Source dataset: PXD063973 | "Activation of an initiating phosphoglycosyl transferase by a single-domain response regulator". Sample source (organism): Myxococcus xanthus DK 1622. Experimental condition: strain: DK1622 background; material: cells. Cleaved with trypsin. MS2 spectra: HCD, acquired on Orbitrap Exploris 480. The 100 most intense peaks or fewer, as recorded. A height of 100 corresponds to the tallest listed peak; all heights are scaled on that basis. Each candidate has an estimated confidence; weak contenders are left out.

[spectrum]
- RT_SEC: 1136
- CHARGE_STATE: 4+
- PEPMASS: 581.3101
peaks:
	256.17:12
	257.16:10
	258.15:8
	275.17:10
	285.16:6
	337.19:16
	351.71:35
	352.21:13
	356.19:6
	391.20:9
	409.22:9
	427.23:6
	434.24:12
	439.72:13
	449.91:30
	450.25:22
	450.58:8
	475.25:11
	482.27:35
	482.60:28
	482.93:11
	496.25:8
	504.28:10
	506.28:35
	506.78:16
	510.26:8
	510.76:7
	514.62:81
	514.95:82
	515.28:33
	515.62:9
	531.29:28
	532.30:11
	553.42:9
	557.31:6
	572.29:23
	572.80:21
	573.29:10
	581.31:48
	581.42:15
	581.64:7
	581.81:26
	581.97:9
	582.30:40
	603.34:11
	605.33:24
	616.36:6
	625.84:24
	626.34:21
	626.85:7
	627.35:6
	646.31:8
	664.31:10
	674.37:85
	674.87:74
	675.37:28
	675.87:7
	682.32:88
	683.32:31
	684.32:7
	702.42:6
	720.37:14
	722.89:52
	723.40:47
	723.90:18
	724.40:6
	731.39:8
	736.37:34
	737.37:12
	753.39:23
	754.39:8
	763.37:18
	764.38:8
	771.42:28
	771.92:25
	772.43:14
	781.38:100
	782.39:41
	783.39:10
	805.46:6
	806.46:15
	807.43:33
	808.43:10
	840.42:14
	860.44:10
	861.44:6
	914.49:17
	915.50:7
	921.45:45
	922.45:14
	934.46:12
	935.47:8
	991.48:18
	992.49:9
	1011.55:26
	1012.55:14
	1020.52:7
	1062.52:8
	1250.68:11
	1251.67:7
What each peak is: y2 +QK = 275.17, y4 +AE = 475.25, y5 +K = 603.34, y6 +V = 702.42, y6(2+) = 351.71, y8 +PD = 914.49, y9 +P = 1011.55, y9(2+) = 506.28, y12 +PAA = 1250.68, y12(2+) = 625.84, y13(2+) +P = 674.37, y13(3+) = 449.91, y14(2+) +P = 722.89, y14(3+) = 482.27, y15(2+) +P = 771.42, y15(3+) = 514.62, b4 = 409.22, b5 +T = 510.26, b7 +GD = 682.32, b8 +V = 781.38, b8(2+) = 391.20, b9(2+) +P = 439.72, b16(2+) = 753.39, b18(2+) +DV = 860.44, y2-NH3 = 258.15, b7-H2O = 664.31, b8-H2O = 763.37, precursor(4+) = 581.31, internal PPAA = 337.19, internal PPPAA = 434.24, internal PPPPAA = 531.29, y6(2+) M+1 = 352.21, y13(3+) M+1 = 450.25, y13(3+) M+2 = 450.58, y14(3+) M+1 = 482.60, y14(3+) M+2 = 482.93, y9(2+) M+1 = 506.78, y15(3+) M+1 = 514.95, y15(3+) M+2 = 515.28, y15(3+) M+3 = 515.62, internal PPPPAA M+1 = 532.30, y12(2+) M+1 = 626.34, y12(2+) M+2 = 626.85, y12(2+) M+3 = 627.35, y13(2+) M+1 = 674.87, y13(2+) M+2 = 675.37, y13(2+) M+3 = 675.87, b7 M+1 = 683.32, b7 M+2 = 684.32, y14(2+) M+1 = 723.40, y14(2+) M+2 = 723.90, y14(2+) M+3 = 724.40, b8-H2O M+1 = 764.38, y15(2+) M+1 = 771.92, y15(2+) M+2 = 772.43, b8 M+1 = 782.39, b8 M+2 = 783.39, y8 M+1 = 915.50, y9 M+1 = 1012.55, y12 M+1 = 1251.67
Assignment: HASLTGDVPPPPAAPPDVKAEQK - 99%
Modified residues: none; Formula: C103H164N28O33; Calculated mass: 2321.2016 Da; Error: +4.2 ppm; Explained intensity: 73%; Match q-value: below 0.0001; Protein match: Uncharacterized protein (MXAN_2454, Q1D9J9); Protein's organism: Myxococcus xanthus; Neutral mass: 2321.211 Da